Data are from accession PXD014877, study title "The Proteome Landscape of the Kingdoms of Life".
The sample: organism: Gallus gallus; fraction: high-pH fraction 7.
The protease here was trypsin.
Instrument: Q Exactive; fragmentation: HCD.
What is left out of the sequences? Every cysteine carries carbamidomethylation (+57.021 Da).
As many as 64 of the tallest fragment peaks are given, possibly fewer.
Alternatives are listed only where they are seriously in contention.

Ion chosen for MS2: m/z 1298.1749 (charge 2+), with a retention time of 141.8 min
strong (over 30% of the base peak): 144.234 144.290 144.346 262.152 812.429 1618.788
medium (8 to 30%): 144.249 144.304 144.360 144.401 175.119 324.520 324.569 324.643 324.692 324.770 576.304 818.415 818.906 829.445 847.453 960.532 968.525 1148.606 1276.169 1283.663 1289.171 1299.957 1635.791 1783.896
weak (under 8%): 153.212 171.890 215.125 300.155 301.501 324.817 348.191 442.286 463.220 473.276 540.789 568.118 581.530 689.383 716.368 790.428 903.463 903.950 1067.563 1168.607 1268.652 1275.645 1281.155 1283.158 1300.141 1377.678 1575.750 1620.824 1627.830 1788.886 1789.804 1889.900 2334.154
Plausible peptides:
#1 AVEYLLTGIPGSPEAERPPVQESR, almost certain
Chemical formula: C114H183N31O38 | Precursor error: +0.5 ppm | Bond coverage: 12 of 23 | Species: Gallus gallus
Annotation: y1 175.12; y2 262.15; b3 300.16; b4 463.22; b5 576.30; b6 689.38; b7 790.43; y7 812.43; y15(2+) 818.42; b8-H2O 829.45; b8 847.45; y17(2+) 903.46; b9 960.53; y8 968.53; y21(2+) 1148.61; y10 1168.61; prec-H2O(2+) 1289.17; y12-NH3 1377.68; y15-NH3 1618.79; b16 1627.83; y15 1635.79; b17 1783.90; y17-NH3 1788.89; y18-NH3 1889.90; b22 2334.15